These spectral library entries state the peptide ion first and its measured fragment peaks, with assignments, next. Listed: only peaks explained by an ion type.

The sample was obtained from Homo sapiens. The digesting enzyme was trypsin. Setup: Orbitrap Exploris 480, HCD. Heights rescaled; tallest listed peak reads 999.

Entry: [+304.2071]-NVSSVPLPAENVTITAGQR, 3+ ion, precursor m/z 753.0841
141.102 385 internal PA-28
169.097 439 internal PA
175.119 319 y1
183.149 382 internal PL-28
211.144 150 internal PL
244.093 120 internal EN
298.140 371 internal PAE
305.214 206 intact tag
360.200 107 y3
412.183 256 internal PAEN
419.257 524 b1
431.235 162 y4
490.332 80 a2
511.251 124 internal PAENV
518.326 286 b2
532.284 339 y5
587.347 96 b3-18
605.358 323 b3
645.367 235 y6
664.395 122 a4
674.379 999 b4-18
692.390 996 b4
746.415 807 y7
763.463 241 a5
773.448 329 b5-18
791.458 809 b5
845.484 182 y8
888.507 67 b6
959.527 370 y9
1001.596 198 b7
1088.571 276 y10
1159.604 216 y11
1238.655 68 y12-18
1256.660 684 y12
1466.802 90 y14
1467.802 131 y14+i
Conf.: very high, 99%